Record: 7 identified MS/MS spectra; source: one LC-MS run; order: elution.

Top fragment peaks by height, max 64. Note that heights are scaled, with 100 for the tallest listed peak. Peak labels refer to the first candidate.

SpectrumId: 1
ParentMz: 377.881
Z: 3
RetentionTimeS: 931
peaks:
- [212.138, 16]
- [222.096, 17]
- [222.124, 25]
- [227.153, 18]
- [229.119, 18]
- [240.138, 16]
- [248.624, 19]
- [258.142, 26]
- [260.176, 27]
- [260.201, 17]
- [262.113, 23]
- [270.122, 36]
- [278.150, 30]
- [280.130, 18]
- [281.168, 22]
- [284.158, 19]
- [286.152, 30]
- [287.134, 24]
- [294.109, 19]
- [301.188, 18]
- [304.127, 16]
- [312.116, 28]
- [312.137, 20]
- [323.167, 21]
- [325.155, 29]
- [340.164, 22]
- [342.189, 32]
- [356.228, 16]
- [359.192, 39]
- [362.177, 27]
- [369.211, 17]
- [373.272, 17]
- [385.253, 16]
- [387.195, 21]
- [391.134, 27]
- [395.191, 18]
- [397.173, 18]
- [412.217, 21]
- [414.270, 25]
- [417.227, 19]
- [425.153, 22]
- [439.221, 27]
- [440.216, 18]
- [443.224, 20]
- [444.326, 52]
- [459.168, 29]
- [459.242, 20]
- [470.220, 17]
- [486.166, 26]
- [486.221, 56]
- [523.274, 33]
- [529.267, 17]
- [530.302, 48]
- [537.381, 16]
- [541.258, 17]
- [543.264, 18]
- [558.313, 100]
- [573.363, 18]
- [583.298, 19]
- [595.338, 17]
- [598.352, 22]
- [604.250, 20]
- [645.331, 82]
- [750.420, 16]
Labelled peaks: y2 +IK at 260.201, y4 +AI at 444.326, y5 +E at 573.363, b3 +TKE at 359.192, y8-NH3²⁺ at 443.224, b2-H2O at 212.138, b4-H2O at 470.220, b5-H2O at 541.258
Likeliest peptide: TKEEAEAIIK, probable
PTMs: none
Formula: C49H86N12O18
Calculated monoisotopic mass: 1130.6183 Da
Explained intensity: 12%
Taxon: Brucella abortus

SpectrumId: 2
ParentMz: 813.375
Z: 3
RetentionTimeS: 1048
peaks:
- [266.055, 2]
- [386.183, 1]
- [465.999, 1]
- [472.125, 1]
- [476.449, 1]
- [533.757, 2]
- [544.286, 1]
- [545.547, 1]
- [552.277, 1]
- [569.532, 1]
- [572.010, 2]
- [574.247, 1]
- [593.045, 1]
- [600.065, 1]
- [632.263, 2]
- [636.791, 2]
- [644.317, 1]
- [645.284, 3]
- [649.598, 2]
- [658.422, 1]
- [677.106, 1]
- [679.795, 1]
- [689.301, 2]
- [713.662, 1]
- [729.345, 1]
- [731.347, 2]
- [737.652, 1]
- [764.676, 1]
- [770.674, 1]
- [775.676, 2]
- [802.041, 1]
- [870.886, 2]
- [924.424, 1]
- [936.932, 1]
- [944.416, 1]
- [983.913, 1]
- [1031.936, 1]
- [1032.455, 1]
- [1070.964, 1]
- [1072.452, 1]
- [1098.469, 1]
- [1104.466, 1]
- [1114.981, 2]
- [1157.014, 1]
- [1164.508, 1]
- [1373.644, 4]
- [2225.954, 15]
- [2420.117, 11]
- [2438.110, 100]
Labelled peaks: y6 at 729.345, y12 at 1373.644, y19 at 2225.954, y20³⁺ +V at 775.676, b5 at 552.277, b11²⁺ at 645.284, b18²⁺ at 1031.936, y19-H2O²⁺ at 1104.466, b12-H2O²⁺ at 679.795, precursor at 2438.110
Likeliest peptide: LVSHDFNHDSHSSVFHTDQTK, probable
PTMs: none
Formula: C105H152N32O36
Calculated monoisotopic mass: 2437.1047 Da
Explained intensity: 67%
Taxon: Brucella abortus

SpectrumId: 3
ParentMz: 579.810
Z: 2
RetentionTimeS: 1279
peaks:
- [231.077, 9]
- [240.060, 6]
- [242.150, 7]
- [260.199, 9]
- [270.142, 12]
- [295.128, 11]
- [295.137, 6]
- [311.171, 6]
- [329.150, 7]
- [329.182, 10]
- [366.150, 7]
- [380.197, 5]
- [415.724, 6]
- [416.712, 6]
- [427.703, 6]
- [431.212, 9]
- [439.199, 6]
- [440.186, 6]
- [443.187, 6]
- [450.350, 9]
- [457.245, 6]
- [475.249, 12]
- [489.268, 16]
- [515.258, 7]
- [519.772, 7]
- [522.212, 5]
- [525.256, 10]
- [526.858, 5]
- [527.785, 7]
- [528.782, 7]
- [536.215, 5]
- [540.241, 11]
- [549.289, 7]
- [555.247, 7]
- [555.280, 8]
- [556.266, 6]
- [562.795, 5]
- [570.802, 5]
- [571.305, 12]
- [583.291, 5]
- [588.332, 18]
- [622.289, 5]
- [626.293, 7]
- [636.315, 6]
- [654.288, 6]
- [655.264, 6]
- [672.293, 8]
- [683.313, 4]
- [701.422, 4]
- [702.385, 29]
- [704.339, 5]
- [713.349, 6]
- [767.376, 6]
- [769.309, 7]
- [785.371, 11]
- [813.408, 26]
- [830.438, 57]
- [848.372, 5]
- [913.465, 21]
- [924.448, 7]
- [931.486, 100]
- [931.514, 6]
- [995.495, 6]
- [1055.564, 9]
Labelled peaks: y2 +LK at 260.199, y4 +ND at 489.268, y5 +V at 588.332, y6 +N at 702.385, y7 +Q at 830.438, y7²⁺ at 415.724, y8 +T at 931.486, b3 +NLT at 329.182, b4 +Q at 457.245, y7-NH3 at 813.408, y8-H2O at 913.465, b3-H2O at 311.171, b7-NH3 at 767.376, b9-NH3 at 995.495, precursor-H2O²⁺ at 570.802, precursor-NH3²⁺ at 571.305, int. NVND at 443.187
Likeliest peptide: NLTQNVNDLK, secure
PTMs: none
Formula: C48H83N15O18
Calculated monoisotopic mass: 1157.6041 Da
Explained intensity: 51%
Taxon: Brucella abortus

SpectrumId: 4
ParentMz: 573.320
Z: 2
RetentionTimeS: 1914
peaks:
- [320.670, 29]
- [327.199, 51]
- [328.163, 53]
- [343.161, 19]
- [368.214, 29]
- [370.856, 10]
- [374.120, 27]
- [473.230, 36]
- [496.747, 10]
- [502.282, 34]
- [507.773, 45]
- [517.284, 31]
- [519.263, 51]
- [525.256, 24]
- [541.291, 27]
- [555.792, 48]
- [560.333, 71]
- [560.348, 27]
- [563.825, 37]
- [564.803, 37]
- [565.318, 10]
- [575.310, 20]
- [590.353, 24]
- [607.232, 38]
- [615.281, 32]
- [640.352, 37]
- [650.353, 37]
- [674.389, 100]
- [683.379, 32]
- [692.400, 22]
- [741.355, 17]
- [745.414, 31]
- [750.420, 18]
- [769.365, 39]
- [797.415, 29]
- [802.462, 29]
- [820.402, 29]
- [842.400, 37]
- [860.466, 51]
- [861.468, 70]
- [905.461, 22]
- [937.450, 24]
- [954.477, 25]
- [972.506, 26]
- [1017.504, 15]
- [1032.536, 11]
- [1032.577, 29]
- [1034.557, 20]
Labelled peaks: y5 at 560.333, y6 +N at 674.389, y7 +W at 860.466, y9 +AT at 1032.536, y9-H2O²⁺ at 507.773, precursor-NH3²⁺ at 564.803
Likeliest peptide: IATWNINSVK, probable
PTMs: none
Formula: C52H84N14O15
Calculated monoisotopic mass: 1144.6241 Da
Explained intensity: 20%
Taxon: Brucella abortus

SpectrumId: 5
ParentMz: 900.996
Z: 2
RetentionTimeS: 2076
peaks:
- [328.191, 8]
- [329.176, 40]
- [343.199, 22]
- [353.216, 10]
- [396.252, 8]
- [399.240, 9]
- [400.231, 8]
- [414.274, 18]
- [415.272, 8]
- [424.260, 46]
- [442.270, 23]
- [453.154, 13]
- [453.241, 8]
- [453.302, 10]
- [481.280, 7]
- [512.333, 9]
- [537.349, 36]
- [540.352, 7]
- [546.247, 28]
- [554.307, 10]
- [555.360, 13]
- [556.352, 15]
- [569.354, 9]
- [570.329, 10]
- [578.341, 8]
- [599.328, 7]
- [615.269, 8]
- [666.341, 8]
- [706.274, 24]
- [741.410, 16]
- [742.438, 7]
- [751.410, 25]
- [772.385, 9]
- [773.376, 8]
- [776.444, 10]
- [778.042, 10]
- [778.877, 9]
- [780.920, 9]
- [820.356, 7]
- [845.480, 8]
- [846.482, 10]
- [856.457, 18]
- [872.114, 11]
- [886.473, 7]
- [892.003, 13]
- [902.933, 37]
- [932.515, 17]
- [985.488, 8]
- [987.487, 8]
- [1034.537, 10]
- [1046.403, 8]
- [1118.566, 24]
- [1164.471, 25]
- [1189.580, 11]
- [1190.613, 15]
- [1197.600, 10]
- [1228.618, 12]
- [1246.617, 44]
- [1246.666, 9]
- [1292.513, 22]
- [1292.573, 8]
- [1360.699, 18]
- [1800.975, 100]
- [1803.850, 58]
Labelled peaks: y8 at 845.480, y9 +S at 932.515, y11 +DA at 1118.566, y13 +GA at 1246.617, b4 at 343.199, b5 +V at 442.270, b6 +I at 555.360, y13-H2O at 1228.618, b5-H2O at 424.260, b6-H2O at 537.349, a5 at 414.274, precursor-H2O²⁺ at 892.003, precursor at 1800.975
Likeliest peptide: LGATVIGADASATNIEVAK, probable
PTMs: none
Formula: C77H133N21O28
Calculated monoisotopic mass: 1799.9629 Da
Explained intensity: 36%
Taxon: Brucella abortus

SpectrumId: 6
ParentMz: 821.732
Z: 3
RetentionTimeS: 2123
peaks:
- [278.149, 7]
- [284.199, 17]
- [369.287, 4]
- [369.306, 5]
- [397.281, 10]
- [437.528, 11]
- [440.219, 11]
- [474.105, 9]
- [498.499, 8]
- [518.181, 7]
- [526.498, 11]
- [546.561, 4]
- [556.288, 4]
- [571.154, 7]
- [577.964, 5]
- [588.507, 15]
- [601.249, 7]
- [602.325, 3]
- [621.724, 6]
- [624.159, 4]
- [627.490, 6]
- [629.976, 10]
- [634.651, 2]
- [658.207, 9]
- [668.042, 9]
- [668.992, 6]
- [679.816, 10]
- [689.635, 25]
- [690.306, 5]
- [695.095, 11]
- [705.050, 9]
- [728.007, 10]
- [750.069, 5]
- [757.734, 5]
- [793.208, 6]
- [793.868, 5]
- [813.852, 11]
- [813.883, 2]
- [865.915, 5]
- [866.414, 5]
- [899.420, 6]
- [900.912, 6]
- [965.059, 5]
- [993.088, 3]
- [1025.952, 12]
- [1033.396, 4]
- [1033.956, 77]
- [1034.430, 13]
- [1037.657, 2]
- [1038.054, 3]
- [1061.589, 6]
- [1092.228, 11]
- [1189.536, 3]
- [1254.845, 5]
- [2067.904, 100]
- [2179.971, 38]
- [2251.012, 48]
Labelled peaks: y7 at 866.414, y10 +GHE at 1189.536, y15²⁺ at 899.420, y18²⁺ +PGD at 1033.956, y19 +L at 2179.971, y20 +A at 2251.012, b3 +LVA at 284.199, b4 +L at 397.281, a4 at 369.287, int. YC(+57.02)GH at 518.181
Likeliest peptide: LVALPGDTALYC(+57.02)GHEYTQNNAR, probable
PTMs: carbamidomethylation on C12
Formula: C106H163N31O35S
Calculated monoisotopic mass: 2462.1649 Da
Explained intensity: 33%
Taxon: Brucella abortus

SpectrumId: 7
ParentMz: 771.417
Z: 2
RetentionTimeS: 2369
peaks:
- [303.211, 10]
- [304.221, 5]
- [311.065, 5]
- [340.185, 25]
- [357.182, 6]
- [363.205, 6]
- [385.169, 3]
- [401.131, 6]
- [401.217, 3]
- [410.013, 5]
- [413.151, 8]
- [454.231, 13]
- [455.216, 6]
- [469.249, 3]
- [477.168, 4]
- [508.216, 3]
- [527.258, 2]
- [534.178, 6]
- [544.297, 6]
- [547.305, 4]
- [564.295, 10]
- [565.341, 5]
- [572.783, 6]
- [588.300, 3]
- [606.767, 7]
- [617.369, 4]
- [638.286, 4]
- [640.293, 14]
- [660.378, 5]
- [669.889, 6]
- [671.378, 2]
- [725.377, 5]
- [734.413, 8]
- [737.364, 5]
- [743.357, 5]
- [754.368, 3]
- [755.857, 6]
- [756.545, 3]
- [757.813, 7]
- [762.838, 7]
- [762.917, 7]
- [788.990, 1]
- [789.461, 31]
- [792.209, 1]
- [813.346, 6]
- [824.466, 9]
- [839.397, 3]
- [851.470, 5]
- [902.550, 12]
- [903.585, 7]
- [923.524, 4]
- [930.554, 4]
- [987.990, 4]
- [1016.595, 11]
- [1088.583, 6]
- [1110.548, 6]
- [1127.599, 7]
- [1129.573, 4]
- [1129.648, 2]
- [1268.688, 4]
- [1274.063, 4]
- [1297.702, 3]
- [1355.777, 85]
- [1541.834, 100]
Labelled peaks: y2 +KR at 303.211, y6 at 789.461, y7 +I at 902.550, y8 +N at 1016.595, y9²⁺ +L at 565.341, y11 +PE at 1355.777, b6 at 640.293, precursor-NH3²⁺ at 762.917, precursor at 1541.834, int. PEL at 340.185, int. PELN at 454.231
Likeliest peptide: GEPELNIPEFIKR, secure
PTMs: none
Formula: C70H112N18O21
Calculated monoisotopic mass: 1540.8249 Da
Explained intensity: 55%
Taxon: Brucella abortus

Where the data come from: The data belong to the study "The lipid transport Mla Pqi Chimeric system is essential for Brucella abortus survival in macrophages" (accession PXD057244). The material is from Brucella abortus. Recorded for this sample: material: cell lysate; extract: Strep-tag affinity pull-down of MpcA (MagStrep XT beads). The enzyme used for digestion was trypsin. Data acquired on timsTOF Pro.